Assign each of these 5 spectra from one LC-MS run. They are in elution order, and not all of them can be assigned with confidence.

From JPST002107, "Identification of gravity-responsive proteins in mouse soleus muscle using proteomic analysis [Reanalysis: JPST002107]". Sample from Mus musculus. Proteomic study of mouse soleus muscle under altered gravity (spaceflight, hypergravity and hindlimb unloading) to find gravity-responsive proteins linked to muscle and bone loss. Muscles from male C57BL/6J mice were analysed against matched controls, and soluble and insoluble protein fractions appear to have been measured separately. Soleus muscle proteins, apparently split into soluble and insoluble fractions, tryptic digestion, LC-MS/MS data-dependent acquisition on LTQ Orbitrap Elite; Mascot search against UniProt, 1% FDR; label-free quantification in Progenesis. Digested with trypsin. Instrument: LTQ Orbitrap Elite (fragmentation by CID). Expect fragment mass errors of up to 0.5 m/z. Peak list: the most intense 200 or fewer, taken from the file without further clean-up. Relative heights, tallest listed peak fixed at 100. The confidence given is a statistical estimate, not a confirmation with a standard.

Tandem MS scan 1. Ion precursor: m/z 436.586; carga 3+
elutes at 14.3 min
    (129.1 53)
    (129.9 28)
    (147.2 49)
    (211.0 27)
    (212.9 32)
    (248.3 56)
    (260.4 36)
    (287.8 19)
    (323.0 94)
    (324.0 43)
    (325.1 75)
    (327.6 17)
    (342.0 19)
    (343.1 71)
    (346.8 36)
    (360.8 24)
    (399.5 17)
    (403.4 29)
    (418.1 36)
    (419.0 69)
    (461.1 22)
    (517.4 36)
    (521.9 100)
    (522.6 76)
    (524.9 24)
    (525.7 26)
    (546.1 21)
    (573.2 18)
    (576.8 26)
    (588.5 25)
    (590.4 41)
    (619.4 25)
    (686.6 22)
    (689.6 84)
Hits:
  HKPK(cam)ATAEQLK 0.25
  (cam)-HKPKATAEQLK 0.25
  HK(cam)PKATAEQLK 0.10
  H(cam)KPKATAEQLK 0.10
These differ only in where the modification sits.
Matched peaks under the best match: y1 = 147.2, b2-H2O = 248.3, y2 = 260.4, b6(2+) = 360.8, b8(2+) = 461.1, y4 = 517.4, y9(2+) = 521.9, b9(2+) = 524.9, y5 = 588.5, b5 = 619.4, y6 = 689.6

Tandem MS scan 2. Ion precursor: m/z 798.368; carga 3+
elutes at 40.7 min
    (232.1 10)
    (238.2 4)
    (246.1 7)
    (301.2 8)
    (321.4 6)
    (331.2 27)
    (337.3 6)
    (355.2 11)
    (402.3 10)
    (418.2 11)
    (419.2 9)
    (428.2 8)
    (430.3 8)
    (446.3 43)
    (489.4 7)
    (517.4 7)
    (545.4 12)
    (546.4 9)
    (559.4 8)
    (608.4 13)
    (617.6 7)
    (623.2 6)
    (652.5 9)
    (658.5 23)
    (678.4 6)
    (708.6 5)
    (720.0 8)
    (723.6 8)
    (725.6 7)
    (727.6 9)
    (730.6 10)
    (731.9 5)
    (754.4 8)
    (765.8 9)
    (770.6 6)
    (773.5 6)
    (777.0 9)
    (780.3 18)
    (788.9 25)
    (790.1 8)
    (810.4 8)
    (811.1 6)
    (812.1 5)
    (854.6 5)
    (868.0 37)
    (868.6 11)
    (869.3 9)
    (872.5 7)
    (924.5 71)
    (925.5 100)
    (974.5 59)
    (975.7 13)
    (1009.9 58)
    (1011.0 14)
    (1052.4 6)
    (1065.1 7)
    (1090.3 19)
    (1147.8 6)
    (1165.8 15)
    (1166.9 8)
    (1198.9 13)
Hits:
  VDC(cam)AVLDC(cam)EDGVAENKKNEAR with an M+1 precursor 0.80
Matched peaks: y2 = 246.1, a4 = 418.2, b4-H2O = 428.2, y7(2+) = 430.3, b4 = 446.3, y4 = 489.4, a5 = 517.4, b5 = 545.4, y11(2+) = 608.4, b6 = 658.5, y6-H2O = 727.6, y13(2+) = 730.6, b7 = 773.5, y14(2+) = 810.4, y15(2+) = 868.0, y16(2+) = 924.5, y18(2+) or b18(2+) = 1009.9, b19-H2O(2+) = 1065.1

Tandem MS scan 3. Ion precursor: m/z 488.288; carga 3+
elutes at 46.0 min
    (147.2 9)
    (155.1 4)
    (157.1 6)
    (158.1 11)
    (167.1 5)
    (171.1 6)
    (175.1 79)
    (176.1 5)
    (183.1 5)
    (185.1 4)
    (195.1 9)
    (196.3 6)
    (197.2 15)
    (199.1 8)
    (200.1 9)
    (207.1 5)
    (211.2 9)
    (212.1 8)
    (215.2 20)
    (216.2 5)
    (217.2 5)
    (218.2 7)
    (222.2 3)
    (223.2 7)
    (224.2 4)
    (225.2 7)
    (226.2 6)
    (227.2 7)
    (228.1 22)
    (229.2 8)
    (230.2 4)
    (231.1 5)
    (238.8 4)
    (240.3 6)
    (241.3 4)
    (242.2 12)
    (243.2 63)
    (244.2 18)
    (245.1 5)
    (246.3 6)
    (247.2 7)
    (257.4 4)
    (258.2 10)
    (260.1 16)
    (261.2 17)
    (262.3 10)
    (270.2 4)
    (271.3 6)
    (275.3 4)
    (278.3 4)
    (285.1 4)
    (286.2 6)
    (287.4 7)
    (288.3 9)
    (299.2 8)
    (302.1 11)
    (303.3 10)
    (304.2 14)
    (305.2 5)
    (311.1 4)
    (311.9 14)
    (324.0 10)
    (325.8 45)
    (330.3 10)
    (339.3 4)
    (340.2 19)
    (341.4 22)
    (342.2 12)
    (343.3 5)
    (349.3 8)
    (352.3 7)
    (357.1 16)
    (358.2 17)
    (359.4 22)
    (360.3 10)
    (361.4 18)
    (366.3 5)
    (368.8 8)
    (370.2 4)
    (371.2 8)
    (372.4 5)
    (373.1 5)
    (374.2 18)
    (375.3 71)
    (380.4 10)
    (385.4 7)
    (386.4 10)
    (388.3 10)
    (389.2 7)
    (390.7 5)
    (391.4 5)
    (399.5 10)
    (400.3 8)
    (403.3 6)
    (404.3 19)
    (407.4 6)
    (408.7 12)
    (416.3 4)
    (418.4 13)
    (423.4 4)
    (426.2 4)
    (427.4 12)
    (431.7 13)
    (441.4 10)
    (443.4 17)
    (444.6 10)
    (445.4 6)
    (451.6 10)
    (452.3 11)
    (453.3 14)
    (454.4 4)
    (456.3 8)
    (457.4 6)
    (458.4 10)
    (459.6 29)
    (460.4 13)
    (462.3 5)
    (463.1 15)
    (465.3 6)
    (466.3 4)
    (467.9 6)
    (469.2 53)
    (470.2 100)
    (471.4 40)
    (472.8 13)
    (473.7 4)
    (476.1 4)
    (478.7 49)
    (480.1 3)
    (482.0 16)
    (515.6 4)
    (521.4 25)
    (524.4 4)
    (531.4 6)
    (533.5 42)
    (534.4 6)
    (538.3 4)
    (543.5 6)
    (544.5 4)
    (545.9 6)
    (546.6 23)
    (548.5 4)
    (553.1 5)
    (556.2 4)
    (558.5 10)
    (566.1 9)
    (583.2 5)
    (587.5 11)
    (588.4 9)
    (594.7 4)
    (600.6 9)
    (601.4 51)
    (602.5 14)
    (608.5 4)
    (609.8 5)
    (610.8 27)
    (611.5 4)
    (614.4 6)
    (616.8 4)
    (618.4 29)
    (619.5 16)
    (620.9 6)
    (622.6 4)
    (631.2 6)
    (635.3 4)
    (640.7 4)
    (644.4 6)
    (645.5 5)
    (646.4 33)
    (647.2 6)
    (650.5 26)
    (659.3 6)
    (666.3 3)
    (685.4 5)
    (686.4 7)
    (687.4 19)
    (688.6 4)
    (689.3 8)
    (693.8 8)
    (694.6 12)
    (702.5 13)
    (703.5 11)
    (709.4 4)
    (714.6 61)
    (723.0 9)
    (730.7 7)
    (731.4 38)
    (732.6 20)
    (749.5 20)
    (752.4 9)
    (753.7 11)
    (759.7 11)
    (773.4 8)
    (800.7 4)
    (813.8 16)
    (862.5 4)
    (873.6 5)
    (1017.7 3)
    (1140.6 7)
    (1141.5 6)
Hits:
  (cam)-GIRHEVININLK 0.60
  GIRH(cam)EVININLK 0.10
These differ only in where the modification sits.
Matched peaks under the best match: y1 = 147.2, y2-NH3 = 243.2, b4(2+) = 261.2, b5(2+) = 325.8, y3 = 374.2, b6(2+) = 375.3, b4 = 521.4, y5 = 601.4, y10(2+) = 618.4, b5 = 650.5, y6 = 714.6, b6 = 749.5, y7 = 813.8

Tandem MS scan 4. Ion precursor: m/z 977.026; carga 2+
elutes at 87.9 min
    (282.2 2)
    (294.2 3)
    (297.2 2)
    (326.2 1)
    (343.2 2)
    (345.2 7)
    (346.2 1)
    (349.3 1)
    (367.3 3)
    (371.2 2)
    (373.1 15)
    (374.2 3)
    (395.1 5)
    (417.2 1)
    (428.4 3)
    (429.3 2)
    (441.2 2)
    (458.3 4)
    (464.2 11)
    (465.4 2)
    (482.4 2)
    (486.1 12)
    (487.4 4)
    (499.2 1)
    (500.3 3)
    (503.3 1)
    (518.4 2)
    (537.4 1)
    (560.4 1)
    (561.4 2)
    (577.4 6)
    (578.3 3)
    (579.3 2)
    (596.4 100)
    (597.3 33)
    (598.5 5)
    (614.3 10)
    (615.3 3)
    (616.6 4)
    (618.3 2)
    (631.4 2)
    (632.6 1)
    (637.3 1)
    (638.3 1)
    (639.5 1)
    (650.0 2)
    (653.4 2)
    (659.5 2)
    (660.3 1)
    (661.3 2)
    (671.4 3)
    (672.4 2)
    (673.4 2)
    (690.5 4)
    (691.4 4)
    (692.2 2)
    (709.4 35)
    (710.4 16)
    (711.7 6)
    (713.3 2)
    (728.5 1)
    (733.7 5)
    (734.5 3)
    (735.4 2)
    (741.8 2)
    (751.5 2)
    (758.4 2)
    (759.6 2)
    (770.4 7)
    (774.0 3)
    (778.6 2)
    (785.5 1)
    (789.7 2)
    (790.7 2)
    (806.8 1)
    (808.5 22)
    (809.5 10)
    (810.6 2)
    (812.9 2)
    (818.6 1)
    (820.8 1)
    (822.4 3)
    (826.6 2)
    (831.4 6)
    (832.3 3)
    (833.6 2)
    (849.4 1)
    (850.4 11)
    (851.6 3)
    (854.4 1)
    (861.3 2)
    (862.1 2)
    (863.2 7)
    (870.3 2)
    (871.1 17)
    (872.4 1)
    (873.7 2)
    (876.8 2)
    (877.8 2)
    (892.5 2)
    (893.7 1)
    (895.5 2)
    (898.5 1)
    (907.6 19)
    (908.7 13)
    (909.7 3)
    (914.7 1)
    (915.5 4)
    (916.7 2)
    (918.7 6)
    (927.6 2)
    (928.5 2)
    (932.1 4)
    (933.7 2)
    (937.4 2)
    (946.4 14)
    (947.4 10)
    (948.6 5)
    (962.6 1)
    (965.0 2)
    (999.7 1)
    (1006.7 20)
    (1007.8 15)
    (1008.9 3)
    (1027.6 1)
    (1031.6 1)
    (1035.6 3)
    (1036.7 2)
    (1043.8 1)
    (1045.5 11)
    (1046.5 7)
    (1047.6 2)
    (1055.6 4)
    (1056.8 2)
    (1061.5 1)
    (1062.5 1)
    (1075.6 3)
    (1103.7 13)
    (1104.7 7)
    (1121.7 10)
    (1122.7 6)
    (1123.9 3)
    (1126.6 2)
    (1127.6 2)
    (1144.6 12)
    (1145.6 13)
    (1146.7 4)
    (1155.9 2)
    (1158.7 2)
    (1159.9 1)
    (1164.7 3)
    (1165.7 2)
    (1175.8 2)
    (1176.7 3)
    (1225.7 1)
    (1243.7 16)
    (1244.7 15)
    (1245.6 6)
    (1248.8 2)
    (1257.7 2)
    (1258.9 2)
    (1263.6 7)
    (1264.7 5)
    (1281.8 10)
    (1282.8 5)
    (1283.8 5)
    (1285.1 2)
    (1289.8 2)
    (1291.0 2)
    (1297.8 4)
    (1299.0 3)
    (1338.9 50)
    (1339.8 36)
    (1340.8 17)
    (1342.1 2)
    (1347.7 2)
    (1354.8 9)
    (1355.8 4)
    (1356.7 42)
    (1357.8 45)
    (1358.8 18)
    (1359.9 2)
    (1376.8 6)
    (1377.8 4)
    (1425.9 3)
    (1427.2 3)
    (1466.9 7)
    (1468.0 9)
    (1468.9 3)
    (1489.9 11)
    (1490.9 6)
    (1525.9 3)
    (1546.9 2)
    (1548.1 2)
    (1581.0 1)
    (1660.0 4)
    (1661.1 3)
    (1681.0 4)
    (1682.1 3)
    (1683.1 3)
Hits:
  VEADLAGH(cam)GQEVLIGLFK 0.40
Matched peaks: y2 = 294.2, y4 = 464.2, y4 isotope = 465.4, a5 = 500.3, y5 = 577.4, y5 isotope = 578.3, y6 = 690.5, y7 = 789.7, a8 = 822.4, b8 = 850.4, b8 isotope = 851.6, b9 = 907.6, b9 isotope = 908.7, y8 = 918.7, b10 = 1035.6, b10 isotope = 1036.7, y10 = 1103.7, y10 isotope = 1104.7, b11 = 1164.7, b11 isotope = 1165.7, b12 = 1263.6, b12 isotope = 1264.7, y11 = 1297.8, y11 isotope = 1299.0, y12 = 1354.8, y12 isotope = 1355.8, b13 = 1376.8, b13 isotope = 1377.8, y13 = 1425.9, b14 = 1489.9, b14 isotope = 1490.9, b15 = 1546.9, b15 isotope = 1548.1, b16 = 1660.0, b16 isotope = 1661.1

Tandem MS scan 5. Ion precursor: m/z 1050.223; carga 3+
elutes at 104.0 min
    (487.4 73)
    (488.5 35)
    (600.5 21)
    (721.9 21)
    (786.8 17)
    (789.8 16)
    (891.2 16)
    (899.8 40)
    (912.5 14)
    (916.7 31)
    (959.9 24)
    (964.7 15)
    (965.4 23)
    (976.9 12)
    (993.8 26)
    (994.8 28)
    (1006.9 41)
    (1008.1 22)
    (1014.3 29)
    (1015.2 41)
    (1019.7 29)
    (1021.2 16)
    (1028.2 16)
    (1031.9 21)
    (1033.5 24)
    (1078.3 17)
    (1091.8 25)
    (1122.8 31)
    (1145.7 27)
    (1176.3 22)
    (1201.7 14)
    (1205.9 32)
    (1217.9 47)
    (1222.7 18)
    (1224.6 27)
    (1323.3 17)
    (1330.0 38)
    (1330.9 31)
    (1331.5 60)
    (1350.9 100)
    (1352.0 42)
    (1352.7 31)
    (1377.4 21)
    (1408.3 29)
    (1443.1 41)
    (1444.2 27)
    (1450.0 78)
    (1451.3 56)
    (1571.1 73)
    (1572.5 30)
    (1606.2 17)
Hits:
  RIPYFPANQEILQKVEVEYETLPGWK with an M+1 precursor 0.30
  RIPYFPANQEILQ(deam)KVEVEYETLPGWK 0.20
  RIPYFPANQ(deam)EILQKVEVEYETLPGWK 0.15
  RIPYFPAN(deam)QEILQKVEVEYETLPGWK 0.10
Matched peaks under the best match: y4 = 487.4, y5 or b15(3+) = 600.5, y13(2+) = 789.8, b15(2+) = 899.8, b8 = 959.9, y8 = 993.8, b18(2+) = 1078.3, y9 = 1122.8, b20(2+) = 1224.6, b11 = 1330.0, b11 isotope = 1330.9, b22(2+) = 1331.5, y11 = 1350.9, y11 isotope = 1352.0, b24(2+) = 1408.3, b12 = 1443.1, b12 isotope = 1444.2, y12 = 1450.0, b13 = 1571.1